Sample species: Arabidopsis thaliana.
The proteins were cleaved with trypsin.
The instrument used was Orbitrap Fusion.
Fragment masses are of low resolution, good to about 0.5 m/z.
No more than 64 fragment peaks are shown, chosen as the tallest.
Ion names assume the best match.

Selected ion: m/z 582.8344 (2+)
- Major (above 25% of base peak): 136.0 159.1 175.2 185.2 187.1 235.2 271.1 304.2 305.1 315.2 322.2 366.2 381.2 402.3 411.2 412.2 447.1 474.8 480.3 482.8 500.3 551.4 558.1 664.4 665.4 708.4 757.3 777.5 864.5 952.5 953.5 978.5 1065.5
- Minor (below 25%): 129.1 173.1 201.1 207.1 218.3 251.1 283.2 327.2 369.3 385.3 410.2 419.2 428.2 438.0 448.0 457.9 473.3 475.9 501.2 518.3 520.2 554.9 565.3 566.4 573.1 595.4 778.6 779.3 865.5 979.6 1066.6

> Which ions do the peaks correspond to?
218.3 y2 +AK, 381.2 y3 +Y, 480.3 y4 +V, 551.4 y5 +A, 664.4 y6 +L, 777.5 y7 +I, 864.5 y8 +S, 978.5 y9 +N, 1065.5 y10 +S, 187.1 b2 +VS, 129.1 y1-H2O, 201.1 y2-NH3, 283.2 b3-H2O, 159.1 a2, 473.3 a5, 136.0 imm(Y), 665.4 y6+i, 865.5 y8+i, 979.6 y9+i, 1066.6 y10+i

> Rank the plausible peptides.
VSNSILAVYAK (firm)

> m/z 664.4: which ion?
The ion observed at m/z 664.4 is y6. It represents the last 6 residues (LAVYAK), charge 1+.